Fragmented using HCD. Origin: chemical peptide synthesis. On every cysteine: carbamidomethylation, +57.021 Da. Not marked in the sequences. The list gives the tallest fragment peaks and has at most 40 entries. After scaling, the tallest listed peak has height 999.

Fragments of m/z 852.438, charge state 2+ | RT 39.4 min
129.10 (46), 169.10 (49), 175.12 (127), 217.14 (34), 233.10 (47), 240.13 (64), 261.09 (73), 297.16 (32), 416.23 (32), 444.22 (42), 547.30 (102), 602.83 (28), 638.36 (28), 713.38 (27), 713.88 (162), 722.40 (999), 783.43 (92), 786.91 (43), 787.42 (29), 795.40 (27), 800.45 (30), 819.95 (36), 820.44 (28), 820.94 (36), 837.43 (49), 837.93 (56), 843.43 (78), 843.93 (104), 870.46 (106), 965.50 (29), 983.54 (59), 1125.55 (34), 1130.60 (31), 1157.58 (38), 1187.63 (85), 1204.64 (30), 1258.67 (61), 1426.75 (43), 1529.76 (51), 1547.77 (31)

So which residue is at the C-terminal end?
R = arginine.

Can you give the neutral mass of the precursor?
Multiplying (m/z − 1.00728) by 2 gives a neutral mass of 1702.861 Da.

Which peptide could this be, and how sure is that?
MEPAAGFLSPRPFQR (very high)

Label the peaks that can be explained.
722.40 = y(13)^2, 713.88 = y(13)-17^2, 175.12 = y(1), 870.46 = y(7)-17, 843.93 = parent-17^2, 547.30 = y(4), 783.43 = y(6)-17, 1187.63 = y(10)-17, 843.43 = parent-18^2, 261.09 = b(2), 240.13 = int(PAA), 1258.67 = y(11)-17, 983.54 = y(8)-17, 1529.76 = b(14), 169.10 = int(PA), 233.10 = a(2), 786.91 = y(14)^2, 1426.75 = y(13)-17, 444.22 = int(PAAGF), 1157.58 = b(11), 297.16 = int(PAAG), 1130.60 = y(9)-17, 800.45 = y(6), 1204.64 = y(10), 602.83 = y(10)^2, 638.36 = y(11)^2, 713.38 = y(13)-18^2

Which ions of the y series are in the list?
y1, y4, y6, y10, y11, y13 and y14.

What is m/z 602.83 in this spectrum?
The signal at m/z 602.83 corresponds to y(10)^2, namely the last 10 residues (GFLSPRPFQR), charge 2+.